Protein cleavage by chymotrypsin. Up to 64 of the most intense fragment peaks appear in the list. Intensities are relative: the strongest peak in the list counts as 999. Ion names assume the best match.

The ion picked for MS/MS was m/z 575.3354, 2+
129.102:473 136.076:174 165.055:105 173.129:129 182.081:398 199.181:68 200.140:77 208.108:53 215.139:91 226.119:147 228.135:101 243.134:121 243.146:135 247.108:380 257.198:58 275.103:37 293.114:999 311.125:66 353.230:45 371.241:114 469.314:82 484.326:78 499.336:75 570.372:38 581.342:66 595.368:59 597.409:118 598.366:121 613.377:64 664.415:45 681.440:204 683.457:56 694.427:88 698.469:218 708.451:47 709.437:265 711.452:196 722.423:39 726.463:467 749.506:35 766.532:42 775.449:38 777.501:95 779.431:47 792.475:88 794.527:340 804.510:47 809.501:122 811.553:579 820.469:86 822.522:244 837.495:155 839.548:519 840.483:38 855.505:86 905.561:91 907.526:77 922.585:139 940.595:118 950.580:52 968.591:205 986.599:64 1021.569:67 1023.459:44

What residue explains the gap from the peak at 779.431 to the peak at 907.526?
The peaks are 128.095 apart, matching lysine (K) with residue mass 128.095.

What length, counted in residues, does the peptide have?
Peptide length = 9 residues.

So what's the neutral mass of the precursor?
1148.656 Da; that is (m/z − 1.00728) times 2.

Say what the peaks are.
  182.08 y1 +Y
  311.13 y2 +E
  779.43 y6
  907.53 y7 +K
  1021.57 y8 +N
  243.15 b2 +KN
  371.24 b3 +K
  499.34 b4 +K
  613.38 b5 +N
  726.46 b6 +L
  839.55 b7 +I
  968.59 b8 +E
  293.11 y2-H2O
  226.12 b2-NH3
  353.23 b3-H2O
  595.37 b5-H2O
  708.45 b6-H2O
  709.44 b6-NH3
  822.52 b7-NH3
  950.58 b8-H2O
  698.47 a6
  811.55 a7
  940.60 a8
  200.14 int(NL-CO)
  215.14 int(IE-CO)
  228.14 int(NL)
  243.13 int(IE)
  257.20 int(KK)
  469.31 int(KNLI)
  484.33 int(KKNL)
  136.08 imm. Y

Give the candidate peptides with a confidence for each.
KNKKNLIEY - 99%

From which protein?
Large ribosomal subunit protein eL19 (rpl-19, O02639), residues 133 to 141.

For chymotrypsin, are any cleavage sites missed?
The enzyme failed to cut after L6, giving a count of 1.